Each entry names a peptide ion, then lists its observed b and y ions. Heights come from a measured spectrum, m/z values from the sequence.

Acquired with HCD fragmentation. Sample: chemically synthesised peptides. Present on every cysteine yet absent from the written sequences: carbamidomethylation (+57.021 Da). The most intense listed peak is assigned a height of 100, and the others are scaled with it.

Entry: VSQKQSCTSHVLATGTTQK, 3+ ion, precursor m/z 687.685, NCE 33
m/z:819.457, h:100, assignment:y8; m/z:572.264, h:62, assignment:b10^2; m/z:706.373, h:56, assignment:y7; m/z:873.944, h:45, assignment:y16^2; m/z:918.525, h:40, assignment:y9; m/z:809.896, h:38, assignment:y15^2;
m/z:635.336, h:30, assignment:y6; m/z:621.798, h:28, assignment:b11^2; m/z:745.867, h:25, assignment:y14^2; m/z:147.113, h:20, assignment:y1; m/z:678.340, h:16, assignment:b12^2; m/z:376.219, h:15, assignment:y3;
m/z:534.288, h:15, assignment:y5; m/z:713.859, h:14, assignment:b13^2; m/z:1006.462, h:14, assignment:b9; m/z:528.296, h:13, assignment:y10^2; m/z:187.108, h:12, assignment:b2; m/z:792.894, h:11, assignment:b15^2;
m/z:1055.584, h:11, assignment:y10; m/z:571.320, h:10, assignment:b5; m/z:981.489, h:10, assignment:y18^2; m/z:275.171, h:9, assignment:y2; m/z:702.351, h:7, assignment:y13^2; m/z:843.417, h:7, assignment:b16^2;
m/z:1143.521, h:7, assignment:b10; m/z:315.166, h:3, assignment:b3; m/z:937.973, h:3, assignment:y17^2; m/z:1243.664, h:3, assignment:y12; m/z:443.261, h:2, assignment:b4; m/z:477.267, h:2, assignment:y4

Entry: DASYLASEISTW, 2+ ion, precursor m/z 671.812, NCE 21
m/z:205.097, h:100, assignment:y1; m/z:306.145, h:53, assignment:y2; m/z:550.251, h:38, assignment:b5; m/z:621.288, h:36, assignment:b6; m/z:393.177, h:31, assignment:y3; m/z:722.336, h:30, assignment:y6;
m/z:950.447, h:30, assignment:b9; m/z:793.373, h:23, assignment:y7; m/z:506.261, h:18, assignment:y4; m/z:274.103, h:17, assignment:b3; m/z:837.362, h:17, assignment:b8; m/z:437.167, h:16, assignment:b4;
m/z:635.304, h:16, assignment:y5; m/z:187.071, h:13, assignment:b2; m/z:708.320, h:12, assignment:b7; m/z:906.457, h:12, assignment:y8; m/z:1037.479, h:10, assignment:b10; m/z:1069.520, h:4, assignment:y9;
m/z:1138.526, h:4, assignment:b11; m/z:1156.552, h:1, assignment:y10

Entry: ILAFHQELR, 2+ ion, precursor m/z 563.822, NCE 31
m/z:900.469, h:100, assignment:y7; m/z:507.280, h:56, assignment:y8^2; m/z:450.738, h:54, assignment:y7^2; m/z:682.363, h:52, assignment:y5; m/z:227.175, h:45, assignment:b2; m/z:341.685, h:42, assignment:y5^2;
m/z:829.432, h:40, assignment:y6; m/z:545.304, h:33, assignment:y4; m/z:415.219, h:30, assignment:y6^2; m/z:288.203, h:25, assignment:y2; m/z:298.213, h:22, assignment:b3; m/z:1013.553, h:14, assignment:y8;
m/z:175.119, h:10, assignment:y1; m/z:417.246, h:7, assignment:y3; m/z:839.441, h:7, assignment:b7; m/z:582.340, h:3, assignment:b5; m/z:710.398, h:2, assignment:b6; m/z:952.525, h:1, assignment:b8

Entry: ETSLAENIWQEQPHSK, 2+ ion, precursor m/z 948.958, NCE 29
m/z:1039.496, h:100, assignment:y8; m/z:468.257, h:89, assignment:y4; m/z:1395.665, h:38, assignment:y11; m/z:1266.623, h:35, assignment:y10; m/z:853.416, h:30, assignment:y7; m/z:1466.702, h:30, assignment:y12;
m/z:725.358, h:28, assignment:y6; m/z:1152.580, h:25, assignment:y9; m/z:318.130, h:15, assignment:b3; m/z:858.420, h:15, assignment:b8; m/z:371.204, h:12, assignment:y3; m/z:234.145, h:11, assignment:y2;
m/z:596.315, h:11, assignment:y5; m/z:502.251, h:10, assignment:b5; m/z:745.336, h:10, assignment:b7; m/z:431.214, h:7, assignment:b4; m/z:833.913, h:6, assignment:y14^2; m/z:631.293, h:5, assignment:b6;
m/z:231.098, h:3, assignment:b2; m/z:733.855, h:3, assignment:y12^2; m/z:1044.500, h:3, assignment:b9; m/z:147.113, h:2, assignment:y1; m/z:698.336, h:2, assignment:y11^2; m/z:790.397, h:2, assignment:y13^2;
m/z:1301.601, h:2, assignment:b11; m/z:1579.786, h:2, assignment:y13

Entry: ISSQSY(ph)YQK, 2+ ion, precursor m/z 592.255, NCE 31
m/z:1070.419, h:100, assignment:y8; m/z:768.296, h:91, assignment:y5; m/z:983.387, h:81, assignment:y7; m/z:201.123, h:40, assignment:b2; m/z:681.264, h:21, assignment:y4; m/z:438.235, h:20, assignment:y3;
m/z:147.113, h:15, assignment:y1; m/z:492.197, h:11, assignment:y7^2; m/z:275.171, h:8, assignment:y2; m/z:448.681, h:8, assignment:y6^2; m/z:535.713, h:8, assignment:y8^2; m/z:896.355, h:7, assignment:y6;
m/z:416.214, h:3, assignment:b4; m/z:909.339, h:1, assignment:b7

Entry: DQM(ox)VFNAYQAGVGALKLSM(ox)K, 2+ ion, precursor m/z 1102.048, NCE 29
m/z:391.128, h:100, assignment:b3; m/z:490.197, h:52, assignment:b4; m/z:244.093, h:48, assignment:b2; m/z:863.502, h:44, assignment:y8; m/z:822.345, h:42, assignment:b7; m/z:1090.629, h:40, assignment:y11;
m/z:1019.592, h:38, assignment:y10; m/z:381.180, h:33, assignment:y3; m/z:494.264, h:27, assignment:y4; m/z:622.359, h:23, assignment:y5; m/z:1218.688, h:23, assignment:y12; m/z:1381.751, h:21, assignment:y13;
m/z:637.265, h:19, assignment:b5; m/z:980.505, h:17, assignment:y18^2; m/z:294.148, h:13, assignment:y2; m/z:857.453, h:13, assignment:y16^2; m/z:1044.534, h:13, assignment:y19^2; m/z:735.443, h:12, assignment:y6;
m/z:985.408, h:12, assignment:b8; m/z:751.308, h:10, assignment:b6; m/z:906.987, h:10, assignment:y17^2; m/z:1452.788, h:10, assignment:y14; m/z:1184.504, h:8, assignment:b10; m/z:147.113, h:6, assignment:y1;
m/z:783.919, h:6, assignment:y15^2; m/z:806.480, h:6, assignment:y7; m/z:962.570, h:6, assignment:y9; m/z:1566.831, h:6, assignment:y15

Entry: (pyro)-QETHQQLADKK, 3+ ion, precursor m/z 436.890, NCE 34
m/z:275.208, h:100, assignment:y2; m/z:461.272, h:98, assignment:y4; m/z:607.247, h:72, assignment:b5; m/z:735.306, h:69, assignment:b6; m/z:479.188, h:40, assignment:b4; m/z:390.235, h:35, assignment:y3;
m/z:147.113, h:31, assignment:y1; m/z:241.082, h:27, assignment:b2; m/z:574.356, h:27, assignment:y5; m/z:304.127, h:11, assignment:b5^2; m/z:342.130, h:9, assignment:b3; m/z:484.270, h:9, assignment:y8^2;
m/z:534.793, h:9, assignment:y9^2; m/z:138.108, h:8, assignment:y2^2; m/z:368.156, h:8, assignment:b6^2; m/z:231.140, h:7, assignment:y4^2; m/z:830.473, h:5, assignment:y7; m/z:848.390, h:5, assignment:b7;
m/z:240.098, h:4, assignment:b4^2; m/z:287.682, h:4, assignment:y5^2; m/z:1034.454, h:4, assignment:b9

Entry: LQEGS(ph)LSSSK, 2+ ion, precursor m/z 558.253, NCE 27
m/z:242.150, h:100, assignment:b2; m/z:874.355, h:65, assignment:y8; m/z:147.113, h:50, assignment:y1; m/z:745.313, h:31, assignment:y7; m/z:371.193, h:16, assignment:b3; m/z:501.711, h:14, assignment:y9^2;
m/z:408.209, h:11, assignment:y4; m/z:688.291, h:7, assignment:y6

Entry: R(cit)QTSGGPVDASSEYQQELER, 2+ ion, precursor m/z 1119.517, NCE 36
m/z:1339.612, h:100, assignment:y11; m/z:1268.575, h:85, assignment:y10; m/z:1454.639, h:84, assignment:y12; m/z:965.469, h:63, assignment:y7; m/z:1181.543, h:59, assignment:y9; m/z:175.119, h:56, assignment:y1;
m/z:417.246, h:37, assignment:y3; m/z:674.347, h:37, assignment:y5; m/z:802.405, h:34, assignment:y6; m/z:1650.761, h:34, assignment:y14; m/z:546.288, h:31, assignment:y4; m/z:1094.511, h:27, assignment:y8;
m/z:304.162, h:17, assignment:y2; m/z:286.151, h:16, assignment:b2; m/z:1707.782, h:14, assignment:y15; m/z:1764.803, h:14, assignment:y16; m/z:387.199, h:11, assignment:b3; m/z:1553.708, h:11, assignment:y13;
m/z:1436.629, h:8, assignment:b14; m/z:825.884, h:5, assignment:y14^2; m/z:1851.836, h:4, assignment:y17; m/z:1952.883, h:4, assignment:y18; m/z:784.395, h:3, assignment:b8

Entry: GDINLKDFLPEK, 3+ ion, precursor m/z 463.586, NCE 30
m/z:373.208, h:100, assignment:y3; m/z:552.308, h:47, assignment:y9^2; m/z:608.850, h:38, assignment:y10^2; m/z:748.388, h:27, assignment:y6; m/z:147.113, h:21, assignment:y1; m/z:876.483, h:20, assignment:y7;
m/z:173.056, h:16, assignment:b2; m/z:486.292, h:16, assignment:y4; m/z:903.457, h:14, assignment:b8; m/z:495.287, h:13, assignment:y8^2; m/z:438.745, h:12, assignment:y7^2; m/z:276.155, h:10, assignment:y2;
m/z:187.108, h:9, assignment:y3^2; m/z:633.361, h:8, assignment:y5; m/z:666.364, h:7, assignment:y11^2; m/z:756.389, h:7, assignment:b7; m/z:989.567, h:6, assignment:y8; m/z:286.140, h:5, assignment:b3;
m/z:400.183, h:3, assignment:b4; m/z:1103.609, h:3, assignment:y9; m/z:513.267, h:2, assignment:b5

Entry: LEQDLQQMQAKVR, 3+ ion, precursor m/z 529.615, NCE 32
m/z:672.856, h:100, assignment:y11^2; m/z:860.477, h:86, assignment:y7; m/z:608.827, h:69, assignment:y10^2; m/z:243.134, h:68, assignment:b2; m/z:732.419, h:68, assignment:y6; m/z:601.378, h:57, assignment:y5;
m/z:737.378, h:56, assignment:y12^2; m/z:551.313, h:49, assignment:y9^2; m/z:988.536, h:47, assignment:y8; m/z:473.319, h:43, assignment:y4; m/z:175.119, h:31, assignment:y1; m/z:402.282, h:25, assignment:y3;
m/z:494.771, h:25, assignment:y8^2; m/z:274.187, h:21, assignment:y2; m/z:430.742, h:17, assignment:y7^2; m/z:1101.620, h:14, assignment:y9; m/z:366.713, h:12, assignment:y6^2; m/z:1216.647, h:10, assignment:y10;
m/z:371.193, h:5, assignment:b3; m/z:301.193, h:3, assignment:y5^2

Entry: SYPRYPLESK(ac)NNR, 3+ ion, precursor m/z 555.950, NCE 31
m/z:708.373, h:100, assignment:y11^2; m/z:660.342, h:11, assignment:y5; m/z:789.385, h:7, assignment:y6; m/z:403.205, h:4, assignment:y3; m/z:251.103, h:3, assignment:b2; m/z:573.310, h:2, assignment:y4;
m/z:659.847, h:2, assignment:y10^2; m/z:667.320, h:2, assignment:b5; m/z:999.522, h:2, assignment:y8; m/z:175.119, h:1, assignment:y1; m/z:330.675, h:1, assignment:y5^2; m/z:877.457, h:1, assignment:b7;
m/z:902.469, h:1, assignment:y7; m/z:1006.499, h:1, assignment:b8; m/z:1162.585, h:1, assignment:y9

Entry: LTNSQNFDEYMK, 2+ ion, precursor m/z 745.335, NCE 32
m/z:946.398, h:100, assignment:y7; m/z:147.113, h:70, assignment:y1; m/z:1161.488, h:70, assignment:y9; m/z:215.139, h:68, assignment:b2; m/z:278.153, h:62, assignment:y2; m/z:685.286, h:55, assignment:y5;
m/z:832.355, h:55, assignment:y6; m/z:441.217, h:54, assignment:y3; m/z:1275.531, h:47, assignment:y10; m/z:570.259, h:46, assignment:y4; m/z:1074.456, h:24, assignment:y8; m/z:329.182, h:15, assignment:b3;
m/z:1376.579, h:14, assignment:y11; m/z:416.214, h:13, assignment:b4; m/z:544.273, h:4, assignment:b5

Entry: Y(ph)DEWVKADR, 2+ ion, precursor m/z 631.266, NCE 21
m/z:452.238, h:100, assignment:y7^2; m/z:489.278, h:73, assignment:y4; m/z:175.119, h:53, assignment:y1; m/z:773.254, h:43, assignment:b5; m/z:588.346, h:41, assignment:y5; m/z:1087.413, h:39, assignment:b8;
m/z:361.183, h:32, assignment:y3; m/z:674.186, h:32, assignment:b4; m/z:774.426, h:20, assignment:y6; m/z:488.106, h:10, assignment:b3; m/z:359.064, h:9, assignment:b2; m/z:387.716, h:7, assignment:y6^2